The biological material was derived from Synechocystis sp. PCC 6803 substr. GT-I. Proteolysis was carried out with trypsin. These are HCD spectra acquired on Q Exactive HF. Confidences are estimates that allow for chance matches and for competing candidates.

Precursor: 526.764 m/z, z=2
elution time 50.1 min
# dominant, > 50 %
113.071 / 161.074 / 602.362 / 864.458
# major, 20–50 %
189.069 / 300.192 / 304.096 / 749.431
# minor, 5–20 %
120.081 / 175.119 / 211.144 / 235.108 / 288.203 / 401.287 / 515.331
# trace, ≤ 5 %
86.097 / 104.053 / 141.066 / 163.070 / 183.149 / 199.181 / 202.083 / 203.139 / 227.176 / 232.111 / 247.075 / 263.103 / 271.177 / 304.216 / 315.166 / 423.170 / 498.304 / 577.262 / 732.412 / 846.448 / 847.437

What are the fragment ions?
175.119 = y1 +R, 288.203 = y2 +L, 401.287 = y3 +I, 515.331 = y4 +N, 602.362 = y5 +S, 749.431 = y6 +F, 864.458 = y7 +D, 189.069 = b2 +GM, 304.096 = b3 +D, 271.177 = y2-NH3, 498.304 = y4-NH3, 732.412 = y6-NH3, 846.448 = y7-H2O, 847.437 = y7-NH3, 161.074 = a2, 199.181 = int. IL-CO, 202.083 = int. SN, 227.176 = int. IL, 235.108 = int. FS, 247.075 = int. MD, 263.103 = int. DF, 315.166 = int. SNI, 86.097 = imm L/I, 104.053 = imm M, 120.081 = imm F

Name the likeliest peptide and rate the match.
GMDFSNILR (confidence 99%)

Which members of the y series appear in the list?
y1, y2, y3, y4, y5, y6 and y7.

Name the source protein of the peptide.
General secretion pathway protein E (gspE, Q55155), residues 423 to 431.